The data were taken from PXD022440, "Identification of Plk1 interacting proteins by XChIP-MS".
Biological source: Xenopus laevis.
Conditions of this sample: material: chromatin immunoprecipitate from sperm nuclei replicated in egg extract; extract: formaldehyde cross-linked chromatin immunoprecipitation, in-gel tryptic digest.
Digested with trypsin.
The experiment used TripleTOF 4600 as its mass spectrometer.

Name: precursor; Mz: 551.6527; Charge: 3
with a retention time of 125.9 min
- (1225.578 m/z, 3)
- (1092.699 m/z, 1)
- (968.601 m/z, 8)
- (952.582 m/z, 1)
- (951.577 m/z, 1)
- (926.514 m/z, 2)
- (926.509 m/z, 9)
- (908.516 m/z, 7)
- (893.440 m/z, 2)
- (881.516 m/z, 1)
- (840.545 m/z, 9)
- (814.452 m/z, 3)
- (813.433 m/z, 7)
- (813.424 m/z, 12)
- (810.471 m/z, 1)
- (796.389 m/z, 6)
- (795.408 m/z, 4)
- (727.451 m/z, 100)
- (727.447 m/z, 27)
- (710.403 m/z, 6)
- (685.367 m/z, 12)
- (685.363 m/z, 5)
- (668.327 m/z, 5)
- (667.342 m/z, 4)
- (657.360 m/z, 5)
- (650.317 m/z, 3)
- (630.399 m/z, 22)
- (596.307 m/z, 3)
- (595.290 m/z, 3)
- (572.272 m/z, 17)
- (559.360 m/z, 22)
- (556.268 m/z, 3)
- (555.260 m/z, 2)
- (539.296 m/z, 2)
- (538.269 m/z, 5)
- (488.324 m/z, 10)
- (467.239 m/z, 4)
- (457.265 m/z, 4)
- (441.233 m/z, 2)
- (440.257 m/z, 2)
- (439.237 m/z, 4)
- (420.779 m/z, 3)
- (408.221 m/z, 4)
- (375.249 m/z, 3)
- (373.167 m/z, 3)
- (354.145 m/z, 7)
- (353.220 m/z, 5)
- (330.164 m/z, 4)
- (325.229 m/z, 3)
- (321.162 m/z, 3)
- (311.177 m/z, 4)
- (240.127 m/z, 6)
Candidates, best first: {"TVEQNIQLPAALLSR": "99%"}
Mods: none
Formula: C72H125N21O23
Calculated mass: 1651.9257 Da
Error: +6.4 ppm
Share of listed intensity explained: 46%
Backbone bonds with an ion: 8 of 14
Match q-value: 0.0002
Observed mass: 1651.936 Da
Peak annotations:
mz,ion
330.164,b3+
353.220,internal LPAA
420.779,y8++
488.324,y4+
559.360,y5+
572.272,b5+
630.399,y6+
657.360,a6+
667.342,b6-H2O+
668.327,b6-NH3+
685.363,b6+
727.447,y7+
795.408,b7-H2O+
796.389,b7-NH3+
813.424,b7+
840.545,y8+
926.509,b8+
951.577,y9-NH3+
952.582,y9-NH3+ iso1
968.601,y9+